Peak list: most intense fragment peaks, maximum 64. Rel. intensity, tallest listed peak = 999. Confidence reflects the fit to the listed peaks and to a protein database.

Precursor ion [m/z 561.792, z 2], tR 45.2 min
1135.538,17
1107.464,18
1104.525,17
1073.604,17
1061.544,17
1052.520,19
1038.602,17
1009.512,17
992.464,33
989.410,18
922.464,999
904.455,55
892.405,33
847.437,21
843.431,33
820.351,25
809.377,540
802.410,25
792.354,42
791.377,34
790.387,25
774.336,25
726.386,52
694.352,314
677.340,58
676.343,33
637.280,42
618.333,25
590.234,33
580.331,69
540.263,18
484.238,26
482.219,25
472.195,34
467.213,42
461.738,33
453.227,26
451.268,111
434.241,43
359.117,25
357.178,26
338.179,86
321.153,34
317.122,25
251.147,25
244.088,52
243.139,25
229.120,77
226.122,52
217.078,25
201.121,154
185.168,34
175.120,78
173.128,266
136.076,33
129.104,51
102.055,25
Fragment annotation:
y7: 922.464
y6: 809.377
y5: 694.352
a2: 173.128
b2: 201.121
y3: 451.268
y2: 338.179
y1: 175.120
internal-LD: 229.120
y7-H2O: 904.455
y3-NH3: 434.241
y6-NH3: 792.354
y2-NH3: 321.153
y6-H2O: 791.377
imm(Y): 136.076
y7++: 461.738
y5-H2O: 676.343
internal-NEL: 357.178
y7-NH3++: 453.227
imm(E): 102.055
internal-DNE: 359.117
Ranking:
1) SLLDNELYR, high
Theoretical neutral mass: 1121.5717 Da; Precursor neutral mass: 1121.569 Da; Stretches of unproven order: S1-L2, N5-E6

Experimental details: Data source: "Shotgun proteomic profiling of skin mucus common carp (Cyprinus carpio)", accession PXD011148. The sample originates from Cyprinus carpio. The sample: material: skin mucus; treatment: Ichthyophthirius multifiliis exposure by cohabitation; time: 9 days post-exposure; group: exposed 9 days. Proteins were cut into peptides with trypsin. Instrument = TripleTOF 5600.